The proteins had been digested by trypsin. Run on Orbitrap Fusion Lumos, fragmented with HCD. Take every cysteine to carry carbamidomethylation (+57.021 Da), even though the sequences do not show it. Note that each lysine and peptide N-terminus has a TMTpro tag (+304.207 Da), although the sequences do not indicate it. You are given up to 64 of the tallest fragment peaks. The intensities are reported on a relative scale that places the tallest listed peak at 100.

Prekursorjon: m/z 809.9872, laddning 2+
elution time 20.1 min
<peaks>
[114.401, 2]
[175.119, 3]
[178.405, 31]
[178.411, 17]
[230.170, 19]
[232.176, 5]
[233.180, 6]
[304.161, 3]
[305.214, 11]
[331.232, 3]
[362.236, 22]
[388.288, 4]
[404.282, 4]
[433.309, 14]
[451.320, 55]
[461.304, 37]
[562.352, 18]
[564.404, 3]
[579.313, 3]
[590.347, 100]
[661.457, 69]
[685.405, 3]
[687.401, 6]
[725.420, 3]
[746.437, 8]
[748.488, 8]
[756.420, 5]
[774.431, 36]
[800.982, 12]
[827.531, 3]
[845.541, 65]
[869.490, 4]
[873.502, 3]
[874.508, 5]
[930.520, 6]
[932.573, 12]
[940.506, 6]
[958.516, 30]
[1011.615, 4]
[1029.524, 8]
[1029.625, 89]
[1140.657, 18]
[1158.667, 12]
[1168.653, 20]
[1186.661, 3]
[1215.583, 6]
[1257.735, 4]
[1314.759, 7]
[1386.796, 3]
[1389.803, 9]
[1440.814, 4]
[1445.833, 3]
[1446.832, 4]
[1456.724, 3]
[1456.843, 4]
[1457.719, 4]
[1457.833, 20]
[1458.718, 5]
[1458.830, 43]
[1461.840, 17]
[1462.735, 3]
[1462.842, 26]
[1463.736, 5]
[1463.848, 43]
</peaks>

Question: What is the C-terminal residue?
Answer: K, lysine.

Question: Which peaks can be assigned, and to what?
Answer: 451.320 = y1, 564.404 = y2, 661.457 = y3, 748.488 = y4, 845.541 = y5, 932.573 = y6, 1029.625 = y7, 1158.667 = y8, 1257.735 = y9, 362.236 = b1, 461.304 = b2, 590.347 = b3, 687.401 = b4, 774.431 = b5, 958.516 = b7, 1168.653 = b9, 827.531 = y5-H2O, 1011.615 = y7-H2O, 1140.657 = y8-H2O, 756.420 = b5-H2O, 940.506 = b7-H2O, 433.309 = a2, 562.352 = a3, 746.437 = a5, 930.520 = a7, 800.982 = parent-H2O++, 579.313 = int. PSPSPI, 305.214 = intact tag

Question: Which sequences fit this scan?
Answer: GVEPSPSPIK
Match confidence: firm

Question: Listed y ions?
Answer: y1, y2, y3, y4, y5, y6, y7, y8 and y9.